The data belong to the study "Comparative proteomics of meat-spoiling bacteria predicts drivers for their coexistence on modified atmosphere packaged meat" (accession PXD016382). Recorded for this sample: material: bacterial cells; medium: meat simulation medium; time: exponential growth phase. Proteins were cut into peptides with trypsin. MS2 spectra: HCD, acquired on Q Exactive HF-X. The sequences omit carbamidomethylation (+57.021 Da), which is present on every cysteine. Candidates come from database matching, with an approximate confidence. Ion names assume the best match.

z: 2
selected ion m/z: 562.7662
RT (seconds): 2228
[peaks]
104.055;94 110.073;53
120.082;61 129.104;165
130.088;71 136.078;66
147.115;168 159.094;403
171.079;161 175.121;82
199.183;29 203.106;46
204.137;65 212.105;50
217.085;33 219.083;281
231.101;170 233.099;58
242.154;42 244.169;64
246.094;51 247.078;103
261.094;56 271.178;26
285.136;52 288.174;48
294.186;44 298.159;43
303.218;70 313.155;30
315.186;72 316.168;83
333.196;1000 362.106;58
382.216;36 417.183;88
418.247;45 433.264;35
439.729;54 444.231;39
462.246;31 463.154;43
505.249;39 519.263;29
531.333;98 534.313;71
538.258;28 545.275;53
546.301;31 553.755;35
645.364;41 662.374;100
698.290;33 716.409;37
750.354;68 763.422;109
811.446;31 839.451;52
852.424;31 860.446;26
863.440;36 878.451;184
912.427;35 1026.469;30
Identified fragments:
m/z 219.083: a(2)
m/z 878.451: y(7)
m/z 147.115: y(1)
m/z 129.104: y(1)-H2O
m/z 763.422: y(6)
m/z 247.078: b(2)
m/z 662.374: y(5)
m/z 531.333: y(4)
m/z 104.055: M immonium
m/z 130.088: y(1)-NH3
m/z 303.218: y(2)
m/z 362.106: b(3)
m/z 439.729: y(7)^2
m/z 418.247: y(3)
m/z 463.154: b(4)
m/z 505.249: y(8)^2
m/z 382.216: y(6)^2
m/z 553.755: precursor-H2O^2
m/z 860.446: y(7)-H2O
Sequences that fit: {"DMDTMLDRK": "very high, 99%"}
PTMs: none
Calculated mass: 1123.5002 Da
Precursor mass error: +15.7 ppm
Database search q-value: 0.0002
Protein match: VOC family protein (RAK27_11025, A0AAW9K679)
Location: 252-260
Observed mass: 1123.518 Da